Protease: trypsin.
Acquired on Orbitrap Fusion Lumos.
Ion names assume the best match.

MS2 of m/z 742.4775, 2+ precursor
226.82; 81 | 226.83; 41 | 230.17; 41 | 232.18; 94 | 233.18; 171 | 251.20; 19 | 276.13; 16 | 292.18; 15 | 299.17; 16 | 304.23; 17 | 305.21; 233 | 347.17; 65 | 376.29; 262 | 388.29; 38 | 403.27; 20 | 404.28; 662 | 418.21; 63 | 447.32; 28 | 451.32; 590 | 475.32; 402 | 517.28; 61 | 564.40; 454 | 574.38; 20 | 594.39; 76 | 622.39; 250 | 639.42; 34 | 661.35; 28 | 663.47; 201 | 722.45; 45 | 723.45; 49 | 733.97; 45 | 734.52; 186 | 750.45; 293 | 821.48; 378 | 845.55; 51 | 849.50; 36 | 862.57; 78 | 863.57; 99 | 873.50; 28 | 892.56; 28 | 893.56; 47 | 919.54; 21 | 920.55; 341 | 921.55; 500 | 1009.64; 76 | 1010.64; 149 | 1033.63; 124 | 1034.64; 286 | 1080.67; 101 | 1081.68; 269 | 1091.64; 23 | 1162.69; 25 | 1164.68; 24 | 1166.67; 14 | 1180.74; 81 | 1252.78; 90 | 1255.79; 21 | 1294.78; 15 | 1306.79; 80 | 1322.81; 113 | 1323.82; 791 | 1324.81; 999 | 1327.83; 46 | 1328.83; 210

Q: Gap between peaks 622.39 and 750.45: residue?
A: Difference 128.06, in line with glutamine (Q) (residue mass 128.06).

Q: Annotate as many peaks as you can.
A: 451.32 y1 +K(tmtpro), 564.40 y2 +I, 663.47 y3 +V, 734.52 y4 +A, 862.57 y5 +Q, 1009.64 y6 +F, 1080.67 y7 +A, 404.28 b1 +(tmtpro)-V, 475.32 b2 +A, 622.39 b3 +F, 750.45 b4 +Q, 821.48 b5 +A, 920.55 b6 +V, 1033.63 b7 +I, 845.55 y5-NH3, 376.29 a1, 447.32 a2, 594.39 a3, 722.45 a4, 892.56 a6, 276.13 internal FQ, 299.17 internal QAV, 347.17 internal AFQ, 418.21 internal AFQA, 305.21 cleaved tag

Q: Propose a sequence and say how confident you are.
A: {"(tmtpro)-VAFQAVIK(tmtpro)": 0.99}

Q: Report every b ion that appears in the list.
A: b1, b2, b3, b4, b5, b6 and b7.

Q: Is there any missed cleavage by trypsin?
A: Count: 0.

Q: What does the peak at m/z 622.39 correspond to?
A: m/z 622.39 is b3: the first 3 residues (VAF), charge 1+.